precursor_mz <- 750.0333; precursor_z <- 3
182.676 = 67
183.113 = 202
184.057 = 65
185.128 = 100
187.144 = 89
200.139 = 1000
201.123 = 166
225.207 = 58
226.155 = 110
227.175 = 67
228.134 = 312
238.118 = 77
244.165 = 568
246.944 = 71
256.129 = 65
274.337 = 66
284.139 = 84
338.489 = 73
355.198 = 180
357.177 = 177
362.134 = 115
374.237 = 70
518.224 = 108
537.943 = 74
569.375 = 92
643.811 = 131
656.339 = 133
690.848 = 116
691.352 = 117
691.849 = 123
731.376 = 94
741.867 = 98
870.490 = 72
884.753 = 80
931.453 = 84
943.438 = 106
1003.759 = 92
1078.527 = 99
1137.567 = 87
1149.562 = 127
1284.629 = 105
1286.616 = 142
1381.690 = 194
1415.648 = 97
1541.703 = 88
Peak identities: 244.165 = y2 +PK, 731.376 = y6, 931.453 = y8 +AE, 1078.527 = y9 +F, 1149.562 = y10 +A, 1286.616 = y11 +H, 643.811 = y11(2+), 1415.648 = y12 +E, 228.134 = b2 +NI, 357.177 = b3 +E, 226.155 = y2-H2O, 355.198 = y3-H2O, 656.339 = y5-H2O, 200.139 = a2, 183.113 = internal SI-H2O, 201.123 = internal SI, 227.175 = internal II
Suggested sequence: NIEYSIIEHAFAEGW(ox)VEPK, probability 0.70

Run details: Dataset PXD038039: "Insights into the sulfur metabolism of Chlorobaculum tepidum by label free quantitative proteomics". Origin (species): Chlorobaculum tepidum TLS. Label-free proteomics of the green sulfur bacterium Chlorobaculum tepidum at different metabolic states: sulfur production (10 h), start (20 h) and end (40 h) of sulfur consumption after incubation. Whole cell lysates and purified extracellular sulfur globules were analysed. Sample conditions: material: whole cell lysate; time: 40 hours post incubation. Peptides were produced with trypsin as the protease. The fragments were produced by HCD.